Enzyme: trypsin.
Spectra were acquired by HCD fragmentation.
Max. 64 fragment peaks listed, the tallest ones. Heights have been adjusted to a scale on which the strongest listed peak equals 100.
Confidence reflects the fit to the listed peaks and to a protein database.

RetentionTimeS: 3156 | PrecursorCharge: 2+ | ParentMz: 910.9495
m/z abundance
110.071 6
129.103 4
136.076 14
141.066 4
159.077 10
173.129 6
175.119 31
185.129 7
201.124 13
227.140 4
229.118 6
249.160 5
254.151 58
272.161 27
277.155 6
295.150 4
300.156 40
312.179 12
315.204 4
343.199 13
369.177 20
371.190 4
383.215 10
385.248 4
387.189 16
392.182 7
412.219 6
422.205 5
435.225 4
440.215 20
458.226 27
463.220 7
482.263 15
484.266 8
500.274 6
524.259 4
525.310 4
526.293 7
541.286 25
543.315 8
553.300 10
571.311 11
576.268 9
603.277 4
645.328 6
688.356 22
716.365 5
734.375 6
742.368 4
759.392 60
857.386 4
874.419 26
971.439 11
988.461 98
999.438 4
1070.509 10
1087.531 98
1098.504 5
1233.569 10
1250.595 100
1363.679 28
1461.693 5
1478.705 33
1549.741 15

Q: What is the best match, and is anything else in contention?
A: ASLADLYVNDAFGTAHR
Probability: 99%

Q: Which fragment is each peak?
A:
| m/z | ion |
|---|---|
| 110.071 | H immonium |
| 136.076 | Y immonium |
| 141.066 | b2-H2O |
| 159.077 | b2 |
| 173.129 | internal SL-CO |
| 175.119 | y1 |
| 185.129 | internal LA |
| 201.124 | internal SL |
| 229.118 | internal DL |
| 249.160 | internal LY-CO |
| 254.151 | b3-H2O |
| 272.161 | b3 |
| 277.155 | internal LY |
| 295.150 | y2-NH3 |
| 300.156 | internal LAD |
| 312.179 | y2 |
| 315.204 | a4 |
| 343.199 | b4 |
| 383.215 | y3 |
| 387.189 | internal SLAD |
| 392.182 | internal DLY |
| 440.215 | b5-H2O |
| 458.226 | b5 |
| 463.220 | internal ADLY |
| 484.266 | y4 |
| 524.259 | y5-NH3 |
| 541.286 | y5 |
| 543.315 | a6 |
| 553.300 | b6-H2O |
| 571.311 | b6 |
| 688.356 | y6 |
| 716.365 | b7-H2O |
| 734.375 | b7 |
| 742.368 | y7-NH3 |
| 759.392 | y7 |
| 857.386 | y8-NH3 |
| 874.419 | y8 |
| 971.439 | y9-NH3 |
| 988.461 | y9 |
| 1070.509 | y10-NH3 |
| 1087.531 | y10 |
| 1233.569 | y11-NH3 |
| 1250.595 | y11 |
| 1363.679 | y12 |
| 1461.693 | y13-NH3 |
| 1478.705 | y13 |
| 1549.741 | y14 |